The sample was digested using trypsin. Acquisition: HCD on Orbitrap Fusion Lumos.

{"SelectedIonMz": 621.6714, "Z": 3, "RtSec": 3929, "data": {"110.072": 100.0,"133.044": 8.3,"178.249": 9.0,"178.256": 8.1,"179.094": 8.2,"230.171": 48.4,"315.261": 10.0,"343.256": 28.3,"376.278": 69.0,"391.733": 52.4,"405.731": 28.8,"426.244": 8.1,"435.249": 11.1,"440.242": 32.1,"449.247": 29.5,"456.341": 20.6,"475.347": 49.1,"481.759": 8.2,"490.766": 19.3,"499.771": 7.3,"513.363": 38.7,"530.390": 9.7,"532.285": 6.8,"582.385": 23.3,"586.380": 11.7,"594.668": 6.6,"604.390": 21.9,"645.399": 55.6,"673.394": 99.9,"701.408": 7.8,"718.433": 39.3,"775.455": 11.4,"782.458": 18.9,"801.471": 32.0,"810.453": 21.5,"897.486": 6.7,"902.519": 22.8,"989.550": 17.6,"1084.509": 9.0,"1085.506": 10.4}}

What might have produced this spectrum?
1. (tmt)-LIGC(cam)HSTM(ox)NEVK(tmt) 0.99

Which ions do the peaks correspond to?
[(110.07, "H immonium"), (133.04, "C(cam) immonium"), (230.17, "cleaved tag"), (315.26, "a1"), (343.26, "b1"), (376.28, "y1"), (405.73, "b5++"), (440.24, "b6-H2O++"), (449.25, "b6++"), (456.34, "b2"), (475.35, "y2"), (490.77, "b7-H2O++"), (499.77, "b7++"), (513.36, "b3"), (586.38, "y3-H2O"), (604.39, "y3"), (645.40, "a4"), (673.39, "b4"), (701.41, "y4-NH3"), (718.43, "y4"), (782.46, "a5"), (801.47, "y5-CH4SO"), (810.45, "b5"), (897.49, "b6"), (902.52, "y6-CH4SO"), (989.55, "y7-CH4SO")]